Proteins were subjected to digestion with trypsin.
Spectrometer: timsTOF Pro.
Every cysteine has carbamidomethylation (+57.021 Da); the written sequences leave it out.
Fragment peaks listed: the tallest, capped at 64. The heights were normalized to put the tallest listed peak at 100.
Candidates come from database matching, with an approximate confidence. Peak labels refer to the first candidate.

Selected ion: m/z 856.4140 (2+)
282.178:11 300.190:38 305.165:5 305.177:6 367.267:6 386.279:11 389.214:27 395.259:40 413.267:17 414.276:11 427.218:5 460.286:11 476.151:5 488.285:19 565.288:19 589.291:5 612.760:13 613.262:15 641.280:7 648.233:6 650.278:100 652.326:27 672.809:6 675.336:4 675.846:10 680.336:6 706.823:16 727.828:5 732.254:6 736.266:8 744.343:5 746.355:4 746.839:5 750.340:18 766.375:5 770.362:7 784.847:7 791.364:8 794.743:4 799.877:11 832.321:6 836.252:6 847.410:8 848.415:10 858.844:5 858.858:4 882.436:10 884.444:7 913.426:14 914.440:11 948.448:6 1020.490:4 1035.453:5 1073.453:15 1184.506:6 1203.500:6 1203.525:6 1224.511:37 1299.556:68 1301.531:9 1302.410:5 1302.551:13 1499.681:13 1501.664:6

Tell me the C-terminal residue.
Lysine, symbol K.

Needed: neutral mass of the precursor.
1710.813 Da. Working: subtract the proton mass 1.00728 from the m/z, then multiply by 2.

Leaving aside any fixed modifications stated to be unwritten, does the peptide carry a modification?
No.

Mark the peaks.
305.177  y3
565.288  y5
652.326  y6
766.375  y7
913.426  y8
1073.453  y9
1299.556  y11
650.278  y11^2
706.823  y12^2
1499.681  y13
750.340  y13^2
799.877  y14^2
300.190  b3
413.267  b4
1184.506  y10-18
641.280  y11-18^2
791.364  y14-17^2
282.178  b3-18
395.259  b4-18
847.410  p-18^2
427.218  int SLPE

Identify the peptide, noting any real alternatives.
1. IVSLPECFNSPYGTK - confident
Probable second peptide in the scan: IFQVPSEM[Oxidation]TEDIMR, 2+, precursor 856.40. Ions: b3 389.214, b4 488.285, b8 948.448, y10 1224.511